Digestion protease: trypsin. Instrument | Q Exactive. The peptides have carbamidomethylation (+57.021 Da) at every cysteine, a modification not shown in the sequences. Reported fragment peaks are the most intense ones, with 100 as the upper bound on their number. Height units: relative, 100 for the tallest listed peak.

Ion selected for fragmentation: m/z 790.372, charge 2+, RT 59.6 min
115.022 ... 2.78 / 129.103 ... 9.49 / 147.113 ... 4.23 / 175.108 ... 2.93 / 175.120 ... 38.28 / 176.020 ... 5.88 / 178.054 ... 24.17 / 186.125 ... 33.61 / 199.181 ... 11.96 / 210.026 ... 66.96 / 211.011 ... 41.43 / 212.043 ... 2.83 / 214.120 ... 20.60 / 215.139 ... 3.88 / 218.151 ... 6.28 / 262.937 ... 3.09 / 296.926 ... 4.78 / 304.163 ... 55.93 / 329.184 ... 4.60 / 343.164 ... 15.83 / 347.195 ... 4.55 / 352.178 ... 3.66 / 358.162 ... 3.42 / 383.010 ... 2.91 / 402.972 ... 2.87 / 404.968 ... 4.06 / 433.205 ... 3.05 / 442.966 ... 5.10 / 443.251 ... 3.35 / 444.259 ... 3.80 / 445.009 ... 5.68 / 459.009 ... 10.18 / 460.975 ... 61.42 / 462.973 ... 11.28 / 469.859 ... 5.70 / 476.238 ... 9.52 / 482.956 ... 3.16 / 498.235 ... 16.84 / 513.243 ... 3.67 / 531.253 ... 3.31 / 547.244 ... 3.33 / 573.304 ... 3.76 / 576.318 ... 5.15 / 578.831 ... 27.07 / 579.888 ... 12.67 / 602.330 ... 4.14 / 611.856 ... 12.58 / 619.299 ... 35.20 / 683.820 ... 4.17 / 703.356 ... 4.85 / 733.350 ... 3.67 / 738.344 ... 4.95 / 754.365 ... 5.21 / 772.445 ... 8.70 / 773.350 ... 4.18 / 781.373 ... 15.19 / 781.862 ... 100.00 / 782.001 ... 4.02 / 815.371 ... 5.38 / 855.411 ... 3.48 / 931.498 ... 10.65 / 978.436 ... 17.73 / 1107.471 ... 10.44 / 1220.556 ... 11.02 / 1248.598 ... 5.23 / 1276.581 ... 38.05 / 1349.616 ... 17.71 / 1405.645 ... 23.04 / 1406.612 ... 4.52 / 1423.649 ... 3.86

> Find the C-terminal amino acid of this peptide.
Arginine, symbol R.

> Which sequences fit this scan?
NVELEYERNEER (99%)

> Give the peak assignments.
175.120 y1 | 186.125 a2 | 214.120 b2 | 304.163 y2 | 343.164 b3 | 433.205 y3 | 498.235 y7 2+ | 547.244 y4 | 619.299 y9 2+ | 683.820 y10 2+ | 703.356 y5 | 733.350 y11 2+ | 781.373 prec-H2O 2+ | 781.862 prec-NH3 2+ | 815.371 y6-NH3 | 978.436 y7-NH3 | 1107.471 y8-NH3 | 1220.556 y9-NH3 | 1248.598 a10 | 1276.581 b10 | 1349.616 y10-NH3 | 1405.645 b11

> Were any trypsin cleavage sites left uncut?
1, on the C-terminal side of R8.

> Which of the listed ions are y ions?
y1, y2, y3, y4, y5, y7, y9, y10 and y11.